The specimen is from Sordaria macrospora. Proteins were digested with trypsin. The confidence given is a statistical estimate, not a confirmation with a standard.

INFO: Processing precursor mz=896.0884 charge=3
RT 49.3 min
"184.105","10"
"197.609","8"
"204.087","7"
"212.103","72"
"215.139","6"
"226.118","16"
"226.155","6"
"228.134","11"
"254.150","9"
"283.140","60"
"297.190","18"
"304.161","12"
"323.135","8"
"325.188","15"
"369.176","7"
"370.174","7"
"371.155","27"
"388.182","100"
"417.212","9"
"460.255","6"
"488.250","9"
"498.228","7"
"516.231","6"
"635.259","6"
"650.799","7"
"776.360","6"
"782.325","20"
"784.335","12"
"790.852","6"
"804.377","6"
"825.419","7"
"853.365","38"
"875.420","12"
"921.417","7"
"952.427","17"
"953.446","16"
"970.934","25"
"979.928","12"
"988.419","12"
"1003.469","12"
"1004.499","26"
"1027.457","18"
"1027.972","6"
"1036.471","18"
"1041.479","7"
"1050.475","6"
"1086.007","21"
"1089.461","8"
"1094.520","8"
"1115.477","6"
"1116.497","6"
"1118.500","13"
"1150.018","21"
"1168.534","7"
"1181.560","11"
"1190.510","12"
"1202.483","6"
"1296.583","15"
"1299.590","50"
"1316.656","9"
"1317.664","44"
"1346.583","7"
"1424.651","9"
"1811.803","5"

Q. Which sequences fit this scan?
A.
  APGVYSSNVQN[Deamidated]GGNPHGYGTIVQPNAS	95%

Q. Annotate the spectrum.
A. [(388.182, "y4+"), (212.103, "NP internal"), (283.140, "PNA internal"), (1299.590, "y26-NH3++"), (371.155, "y4-NH3+"), (970.934, "b20-H2O++"), (1086.007, "b22++"), (1150.018, "b23++"), (782.325, "b16-NH3++"), (1036.471, "b21++"), (1027.457, "b21-H2O++"), (297.190, "a4+"), (226.118, "b3+"), (325.188, "b4+"), (1118.500, "b11+"), (875.420, "b9+"), (979.928, "b20++"), (1003.469, "b10+"), (1181.560, "y23++"), (228.134, "VQ internal"), (184.105, "NP-CO internal"), (417.212, "PGVY internal"), (488.250, "b5+"), (254.150, "PGV internal"), (498.228, "y5-H2O+"), (1346.583, "b14+"), (370.174, "y4-H2O+"), (790.852, "b16++"), (516.231, "y5+"), (460.255, "a5+"), (215.139, "TI internal"), (1027.972, "b21-NH3++"), (776.360, "b8+"), (1811.803, "y18+")]

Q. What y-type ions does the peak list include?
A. y4, y5, y18 and y23.